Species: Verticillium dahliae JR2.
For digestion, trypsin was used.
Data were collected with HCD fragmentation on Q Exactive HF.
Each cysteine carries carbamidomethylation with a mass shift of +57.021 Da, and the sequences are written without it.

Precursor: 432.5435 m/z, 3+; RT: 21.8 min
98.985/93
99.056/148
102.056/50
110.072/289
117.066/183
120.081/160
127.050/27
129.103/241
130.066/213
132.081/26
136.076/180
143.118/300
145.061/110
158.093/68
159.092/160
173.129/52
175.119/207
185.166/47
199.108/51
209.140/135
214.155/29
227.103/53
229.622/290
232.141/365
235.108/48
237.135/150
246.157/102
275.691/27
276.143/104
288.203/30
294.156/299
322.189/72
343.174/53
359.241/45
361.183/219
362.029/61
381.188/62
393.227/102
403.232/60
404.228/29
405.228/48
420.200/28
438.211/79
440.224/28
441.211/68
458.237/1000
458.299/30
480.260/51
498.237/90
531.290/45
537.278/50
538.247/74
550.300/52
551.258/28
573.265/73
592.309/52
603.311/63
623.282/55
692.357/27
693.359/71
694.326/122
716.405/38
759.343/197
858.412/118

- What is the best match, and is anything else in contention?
  GSGVHVWDPEGR
Certainty: very high

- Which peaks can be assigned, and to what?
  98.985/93 none
99.056/148 none
102.056/50 immonium E
110.072/289 immonium H
117.066/183 a2
120.081/160 none
127.050/27 b2-H2O
129.103/241 none
130.066/213 none
132.081/26 none
136.076/180 none
143.118/300 none
145.061/110 b2
158.093/68 y1-NH3
159.092/160 immonium W
173.129/52 none
175.119/207 y1
185.166/47 none
199.108/51 int. PE-CO
209.140/135 int. VH-CO
214.155/29 none
227.103/53 int. PE
229.622/290 y4++
232.141/365 y2
235.108/48 none
237.135/150 int. VH
246.157/102 none
275.691/27 none
276.143/104 none
288.203/30 none
294.156/299 int. GVH
322.189/72 none
343.174/53 y3-H2O
359.241/45 none
361.183/219 y3
362.029/61 none
381.188/62 int. SGVH
393.227/102 int. GVHV
403.232/60 none
404.228/29 none
405.228/48 none
420.200/28 b5-H2O
438.211/79 b5
440.224/28 y4-H2O
441.211/68 y4-NH3
458.237/1000 y4
458.299/30 none
480.260/51 none
498.237/90 y8++
531.290/45 none
537.278/50 b6
538.247/74 none
550.300/52 none
551.258/28 none
573.265/73 y5
592.309/52 none
603.311/63 none
623.282/55 none
692.357/27 none
693.359/71 none
694.326/122 none
716.405/38 none
759.343/197 y6
858.412/118 y7

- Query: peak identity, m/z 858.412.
  The signal at m/z 858.412 is annotated y7: the last 7 residues (VWDPEGR), charge 1+.

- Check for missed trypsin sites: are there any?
  There are none.

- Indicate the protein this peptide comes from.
  Ornithine aminotransferase (BJF96_g1823, A0A2J8F4Y4), residues 49 to 60.

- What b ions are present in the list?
  b2, b5 and b6.